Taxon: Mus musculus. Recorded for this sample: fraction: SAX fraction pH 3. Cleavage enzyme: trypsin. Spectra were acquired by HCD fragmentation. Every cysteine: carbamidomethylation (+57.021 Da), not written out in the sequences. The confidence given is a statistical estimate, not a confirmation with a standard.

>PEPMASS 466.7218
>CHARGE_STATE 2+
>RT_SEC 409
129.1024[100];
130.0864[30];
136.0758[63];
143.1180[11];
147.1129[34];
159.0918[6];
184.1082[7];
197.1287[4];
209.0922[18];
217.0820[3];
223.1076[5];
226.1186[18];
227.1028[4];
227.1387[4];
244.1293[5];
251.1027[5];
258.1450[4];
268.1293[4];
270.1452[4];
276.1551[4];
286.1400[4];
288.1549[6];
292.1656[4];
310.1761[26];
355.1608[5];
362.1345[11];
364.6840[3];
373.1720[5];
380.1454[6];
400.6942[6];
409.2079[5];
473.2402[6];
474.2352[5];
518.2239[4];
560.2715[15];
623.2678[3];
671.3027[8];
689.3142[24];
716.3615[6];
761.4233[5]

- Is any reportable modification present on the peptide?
  No reportable modification.

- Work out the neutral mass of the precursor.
  931.429 Da, which is the difference m/z − 1.00728 multiplied by 2.

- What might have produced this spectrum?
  {"DKESYYK": 0.99}

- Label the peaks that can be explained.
  y1-H2O 129.10
y1-NH3 130.09
immonium Y 136.08
y1 147.11
int. ES 217.08
int. SY-CO 223.11
b2-H2O 226.12
b2-NH3 227.10
b2 244.13
int. SY 251.10
int. KE 258.15
y2-H2O 292.17
y2 310.18
b3-H2O 355.16
int. ESY-H2O 362.13
b3 373.17
int. ESY 380.15
y6-NH3^2+ 400.69
y6^2+ 409.21
y3 473.24
y4 560.27
b5 623.27
y5-H2O 671.30
y5 689.31

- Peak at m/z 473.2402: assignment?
  The identity of the m/z 473.2402 peak is y3: the last 3 residues (YYK), charge 1+.

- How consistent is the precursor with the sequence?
  With a calculated m/z of 466.7216, the error comes to +0.4 ppm.

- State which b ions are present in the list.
  b2, b3 and b5.

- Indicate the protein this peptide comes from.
  Protein mono-ADP-ribosyltransferase PARP14 (Parp14, Q2EMV9), residues 753 to 759.